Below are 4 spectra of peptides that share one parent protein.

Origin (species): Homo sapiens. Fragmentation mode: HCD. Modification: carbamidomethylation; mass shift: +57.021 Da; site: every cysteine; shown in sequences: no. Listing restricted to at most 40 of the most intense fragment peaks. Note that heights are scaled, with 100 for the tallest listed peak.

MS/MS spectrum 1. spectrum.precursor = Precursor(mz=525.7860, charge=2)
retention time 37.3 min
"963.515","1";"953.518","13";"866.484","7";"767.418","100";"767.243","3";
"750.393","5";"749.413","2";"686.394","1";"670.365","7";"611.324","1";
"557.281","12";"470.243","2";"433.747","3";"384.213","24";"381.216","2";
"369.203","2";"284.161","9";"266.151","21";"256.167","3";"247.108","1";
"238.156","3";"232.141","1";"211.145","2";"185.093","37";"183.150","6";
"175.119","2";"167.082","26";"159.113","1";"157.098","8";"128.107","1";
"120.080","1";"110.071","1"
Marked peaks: 767.418 y7 | 185.093 b2 | 167.082 b2-H2O | 384.213 y7++ | 266.151 b3-H2O | 953.518 y9 | 557.281 y5 | 284.161 b3 | 157.098 a2 | 670.365 y6 | 866.484 y8 | 183.150 internal-PI-CO | 750.393 y7-NH3 | 433.747 y8++ | 256.167 a3 | 369.203 y3 | 211.145 internal-PI | 749.413 y7-H2O | 381.216 b4 | 175.119 y1 | 232.141 y2 | 110.071 imm. H
Ranked matches:
1. PSVPISTHGR | 0.99

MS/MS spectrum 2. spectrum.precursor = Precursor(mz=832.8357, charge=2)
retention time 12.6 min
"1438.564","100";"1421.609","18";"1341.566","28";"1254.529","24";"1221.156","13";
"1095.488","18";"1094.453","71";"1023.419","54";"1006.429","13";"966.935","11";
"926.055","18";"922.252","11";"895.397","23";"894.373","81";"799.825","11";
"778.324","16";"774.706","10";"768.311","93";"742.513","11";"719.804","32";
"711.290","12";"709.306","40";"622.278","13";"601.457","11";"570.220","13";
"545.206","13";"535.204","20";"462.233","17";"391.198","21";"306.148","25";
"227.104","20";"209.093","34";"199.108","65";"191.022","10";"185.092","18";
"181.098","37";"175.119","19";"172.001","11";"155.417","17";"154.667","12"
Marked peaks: 1438.564 y13 | 768.311 y14++ | 894.373 y8 | 1094.453 y10 | 199.108 a2 | 1023.419 y9 | 709.306 y6 | 209.093 b2-H2O | 306.148 b3-H2O | 391.198 y3 | 227.104 b2 | 175.119 y1 | 185.092 internal-PS | 462.233 y4 | 545.206 internal-PSCAE
Ranked matches:
1. EPPSCAEGQSCASER | 0.99

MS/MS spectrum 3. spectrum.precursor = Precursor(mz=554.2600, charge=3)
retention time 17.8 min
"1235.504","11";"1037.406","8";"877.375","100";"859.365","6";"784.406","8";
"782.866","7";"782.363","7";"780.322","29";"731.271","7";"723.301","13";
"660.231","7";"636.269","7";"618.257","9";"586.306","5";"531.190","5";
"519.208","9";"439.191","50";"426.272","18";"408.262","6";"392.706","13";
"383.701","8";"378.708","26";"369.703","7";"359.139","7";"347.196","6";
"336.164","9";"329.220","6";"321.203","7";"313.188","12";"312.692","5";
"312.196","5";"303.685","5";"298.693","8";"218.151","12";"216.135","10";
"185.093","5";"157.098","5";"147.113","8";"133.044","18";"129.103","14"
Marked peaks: 877.375 y8 | 439.191 y8++ | 780.322 y7 | 133.044 imm. C(cam) | 426.272 b4 | 129.103 y1-H2O | 392.706 b7++ | 723.301 y6 | 313.188 b3 | 218.151 y2 | 1235.504 y11 | 216.135 internal-SK | 618.257 y11++ | 519.208 y9++ | 784.406 b7 | 383.701 b7-H2O++ | 147.113 y1 | 1037.406 y9 | 636.269 y5 | 660.231 internal-PGSCEE | 782.866 y14++ iso1 | 359.139 internal-PTC | 782.363 y14++ | 329.220 internal-SKL | 859.365 y8-H2O | 347.196 y3 | 408.262 b4-H2O | 185.093 b2 | 303.685 b6-H2O++ | 312.692 b6++ | 157.098 b3++ | 531.190 internal-PGSCE
Ranked matches:
1. PSKLPTCPGSCEEAK | 0.99

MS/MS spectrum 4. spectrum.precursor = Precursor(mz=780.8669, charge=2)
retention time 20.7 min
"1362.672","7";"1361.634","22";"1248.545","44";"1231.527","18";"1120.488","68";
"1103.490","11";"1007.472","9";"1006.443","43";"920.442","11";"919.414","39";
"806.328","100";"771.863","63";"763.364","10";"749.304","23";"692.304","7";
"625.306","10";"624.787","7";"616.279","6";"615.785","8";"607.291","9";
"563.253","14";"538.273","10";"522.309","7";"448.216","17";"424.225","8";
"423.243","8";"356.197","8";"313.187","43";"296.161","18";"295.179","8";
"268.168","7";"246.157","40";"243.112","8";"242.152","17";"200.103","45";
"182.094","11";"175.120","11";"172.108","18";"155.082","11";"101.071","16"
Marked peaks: 806.328 y8 | 1120.488 y11 | 771.863 prec-H2O++ | 200.103 b2 | 1248.545 y12 | 1006.443 y10 | 313.187 b3 | 246.157 y2 | 919.414 y9 | 749.304 y7 | 1361.634 y13 | 172.108 a2 | 1231.527 y12-NH3 | 296.161 b3-NH3 | 448.216 y4 | 242.152 internal-LQ | 101.071 a1 | 175.120 y1 | 182.094 b2-H2O | 424.225 b4-NH3 | 243.112 internal-QN | 295.179 b3-H2O
Ranked matches:
1. QALQNSLGGEDSDAR | 0.99

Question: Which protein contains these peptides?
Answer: Thyroglobulin (TG, P01266).